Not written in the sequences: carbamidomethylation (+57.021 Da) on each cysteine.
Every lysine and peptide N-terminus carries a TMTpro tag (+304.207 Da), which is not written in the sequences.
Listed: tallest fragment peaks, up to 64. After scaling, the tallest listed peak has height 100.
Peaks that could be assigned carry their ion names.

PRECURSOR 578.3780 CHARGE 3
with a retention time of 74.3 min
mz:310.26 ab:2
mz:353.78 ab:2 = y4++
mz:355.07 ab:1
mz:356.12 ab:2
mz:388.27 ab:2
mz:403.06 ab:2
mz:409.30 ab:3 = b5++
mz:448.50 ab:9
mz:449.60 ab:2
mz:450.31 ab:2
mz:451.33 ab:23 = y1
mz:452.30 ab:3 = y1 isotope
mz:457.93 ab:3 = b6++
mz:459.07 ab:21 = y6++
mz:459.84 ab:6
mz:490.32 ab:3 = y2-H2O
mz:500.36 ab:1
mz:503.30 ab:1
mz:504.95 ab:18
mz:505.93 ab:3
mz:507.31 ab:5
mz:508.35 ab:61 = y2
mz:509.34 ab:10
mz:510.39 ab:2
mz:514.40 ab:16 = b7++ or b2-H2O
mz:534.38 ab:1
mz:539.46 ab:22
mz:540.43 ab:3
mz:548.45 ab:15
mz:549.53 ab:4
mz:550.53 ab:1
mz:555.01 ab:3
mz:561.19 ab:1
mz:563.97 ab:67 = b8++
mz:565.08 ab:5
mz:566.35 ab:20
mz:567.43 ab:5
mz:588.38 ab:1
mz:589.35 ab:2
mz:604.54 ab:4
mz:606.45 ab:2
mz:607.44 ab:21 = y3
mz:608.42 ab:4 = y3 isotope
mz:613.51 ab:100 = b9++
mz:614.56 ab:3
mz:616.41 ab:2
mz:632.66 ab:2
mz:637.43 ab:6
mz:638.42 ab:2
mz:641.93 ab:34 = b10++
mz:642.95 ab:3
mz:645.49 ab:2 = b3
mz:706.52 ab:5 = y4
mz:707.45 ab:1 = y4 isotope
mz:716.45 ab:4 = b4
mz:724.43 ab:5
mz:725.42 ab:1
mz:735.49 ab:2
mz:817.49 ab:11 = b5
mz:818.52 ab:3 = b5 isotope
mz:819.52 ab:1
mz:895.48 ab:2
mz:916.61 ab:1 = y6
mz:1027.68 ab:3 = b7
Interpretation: NLLATPIVVGK
Certainty: high
Mods: only the fixed ones
Precursor error: +0.8 ppm
Matched intensity: 68%
Bonds covered: 8 of 10
Observed mass: 1732.112 Da

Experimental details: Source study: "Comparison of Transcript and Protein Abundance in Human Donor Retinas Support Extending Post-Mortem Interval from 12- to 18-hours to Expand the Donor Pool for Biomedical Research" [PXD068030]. The sample material stems from Homo sapiens. Experimental condition: material: retina (macular punch inferior to fovea); mixed in multiplex: post-mortem interval 12 h and 18 h, 7 donors; fraction: high pH fraction 34% acetonitrile. The sample was digested using trypsin. Acquisition details: instrument Orbitrap Eclipse, fragmentation CID. MS2 resolution: low (0.5 m/z tolerance).